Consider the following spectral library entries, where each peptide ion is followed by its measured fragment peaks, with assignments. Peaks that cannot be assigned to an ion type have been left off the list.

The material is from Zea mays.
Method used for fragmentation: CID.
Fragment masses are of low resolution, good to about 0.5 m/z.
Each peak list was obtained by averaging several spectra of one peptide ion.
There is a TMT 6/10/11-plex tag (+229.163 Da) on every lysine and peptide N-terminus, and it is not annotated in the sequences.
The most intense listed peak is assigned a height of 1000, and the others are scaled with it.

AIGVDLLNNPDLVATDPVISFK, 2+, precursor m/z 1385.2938
523.33   52 "y2"
570.37   96 "b4"
610.35   81 "y3"
685.58   412 "b5"
723.47   87 "y4"
798.69   89 "b6"
799.69   46 "b6 M+1"
911.51   110 "b7"
919.57   1000 "y6"
920.68   43 "y6 M+1"
997.57   46 "a8"
1025.79   223 "b8"
1034.48   143 "y7"
1111.77   58 "a9"
1121.67   55 "b9-18"
1139.57   338 "b9"
1140.77   226 "b9 M+1"
1188.58   79 "y9-18"
1206.60   438 "y9"
1207.44   110 "y9 M+1"
1351.89   284 "b11"
1352.81   53 "b11 M+1"
1418.89   215 "y11"
1464.95   169 "b12"
1465.93   42 "b12 M+1"
1516.77   42 "y12-17"
1546.91   97 "b13-17"
1547.87   71 "b13-17 M+1"
1563.77   302 "b13"
1613.06   39 "y13-18"
1630.72   307 "y13"
1634.77   181 "b14"
1635.92   69 "b14 M+1"
1717.88   114 "b15-18"
1744.81   108 "y14"
1746.00   94 "y14 M+1"
1833.99   45 "b16-17"
1851.12   616 "b16"
Match confidence: firm, 99%